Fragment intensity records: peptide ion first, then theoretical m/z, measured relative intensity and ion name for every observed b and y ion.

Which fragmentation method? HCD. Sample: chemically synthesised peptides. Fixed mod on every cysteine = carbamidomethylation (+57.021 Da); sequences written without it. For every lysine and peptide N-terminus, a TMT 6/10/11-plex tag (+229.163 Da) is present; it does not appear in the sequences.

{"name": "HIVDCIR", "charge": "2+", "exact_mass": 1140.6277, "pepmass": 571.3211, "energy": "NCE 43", "mz": [175.1190,288.2030,347.7079,367.2291,427.7232,448.2337,480.3132,563.2606,579.3816,662.3290,694.4086,775.4131,854.4392], "I": [66,13,21,87,4,100,47,12,15,18,46,33,9], "annotation": ["y(1)","y(2)","b(4)++","b(1)","b(5)++","y(3)","b(2)","y(4)","b(3)","y(5)","b(4)","y(6)","b(5)"]}

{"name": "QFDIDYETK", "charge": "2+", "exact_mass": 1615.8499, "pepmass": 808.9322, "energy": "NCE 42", "mz": [358.2288,376.2757,477.3234,505.2972,606.3660,620.3242,733.4082,769.4293,848.4351,884.4563,997.5403,1011.4985,1112.5673,1140.5410,1241.5887,1259.6357], "I": [87,40,49,18,16,100,11,32,50,12,9,6,7,7,2,5], "annotation": ["b(1)","y(1)","y(2)","b(2)","y(3)","b(3)","b(4)","y(4)","b(5)","y(5)","y(6)","b(6)","y(7)","b(7)","b(8)","y(8)"]}

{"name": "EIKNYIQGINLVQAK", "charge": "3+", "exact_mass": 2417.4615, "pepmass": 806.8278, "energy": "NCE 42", "mz": [359.2128,376.2757,415.2810,447.3128,472.2969,553.8342,575.3714,610.3762,702.9162,759.4583,787.5239,816.4797,829.5547,873.0217,901.5668,922.5559,943.5977,1014.6509,1071.6724,1106.6610,1199.7310,1219.7451,1347.8037,1404.8251,1475.8783], "I": [51,72,13,76,93,100,65,42,53,12,9,24,6,2,11,5,14,1,5,9,2,5,3,2,1], "annotation": ["b(1)","y(1)","b(3)++","y(2)","b(2)","b(5)++","y(3)","b(6)++","b(8)++","b(9)++","y(5)","b(10)++","b(3)","b(11)++","y(6)","b(12)++","b(4)","y(7)","y(8)","b(5)","y(9)","b(6)","b(7)","b(8)","y(11)"]}

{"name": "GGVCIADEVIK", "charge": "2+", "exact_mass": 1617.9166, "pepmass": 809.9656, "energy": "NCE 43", "mz": [287.1917,344.2131,376.2757,443.2816,489.3598,588.4282,603.3122,716.3962,717.4708,787.4333,832.4977,902.4603,1016.6190,1031.5029,1130.5713,1176.6495], "I": [22,48,100,43,31,14,59,20,13,14,5,52,7,27,7,4], "annotation": ["b(1)","b(2)","y(1)","b(3)","y(2)","y(3)","b(4)","b(5)","y(4)","b(6)","y(5)","b(7)","y(7)","b(8)","b(9)","y(8)"]}

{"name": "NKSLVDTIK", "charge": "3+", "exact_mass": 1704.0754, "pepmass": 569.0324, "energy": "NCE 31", "mz": [344.2131,351.2392,376.2757,394.7552,451.2972,459.2971,489.3598,500.8314,558.3448,590.4075,608.8687,665.4108,681.4421,705.4344,804.5028,901.5871,917.5869,1004.6190,1115.6825], "I": [2,4,30,9,30,2,9,30,100,47,14,12,4,22,15,2,3,3,2], "annotation": ["b(1)","b(2)++","y(1)","b(3)++","b(4)++","y(6)++","y(2)","b(5)++","b(6)++","y(3)","b(7)++","b(8)++","y(8)++","y(4)","y(5)","b(4)","y(6)","y(7)","b(6)"]}

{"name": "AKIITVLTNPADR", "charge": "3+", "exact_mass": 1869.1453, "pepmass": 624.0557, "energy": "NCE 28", "mz": [175.1190,290.1459,301.2073,329.7362,386.2783,393.7089,442.8203,458.2358,493.3441,493.7669,542.8784,572.2787,599.4204,649.9442,658.4652,673.3264,706.9657,785.4799,786.4105,791.0106,848.5241,884.6334,885.4789,986.5266,1084.7494,1099.6106], "I": [75,2,5,16,48,1,100,12,53,1,63,8,46,22,1,17,21,3,10,2,27,2,6,16,1,5], "annotation": ["y(1)","y(2)","b(1)","b(2)++","b(3)++","y(7)++","b(4)++","y(4)","b(5)++","y(9)++","b(6)++","y(5)","b(7)++","b(8)++","b(2)","y(6)","b(9)++","y(12)++","y(7)","b(11)++","b(12)++","b(4)","y(8)","y(9)","b(6)","y(10)"]}

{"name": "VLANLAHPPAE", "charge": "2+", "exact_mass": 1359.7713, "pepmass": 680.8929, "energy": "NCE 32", "mz": [219.0975,316.1503,329.2386,413.2031,442.3227,474.7950,513.3598,523.3214,550.2620,607.3664,627.4027,740.4868,811.5239,948.5828], "I": [2,16,4,100,3,12,4,4,3,3,9,16,46,25], "annotation": ["y(2)","y(3)","b(1)","y(4)","b(2)","b(7)++","b(3)","b(8)++","y(5)","b(10)++","b(4)","b(5)","b(6)","b(7)"]}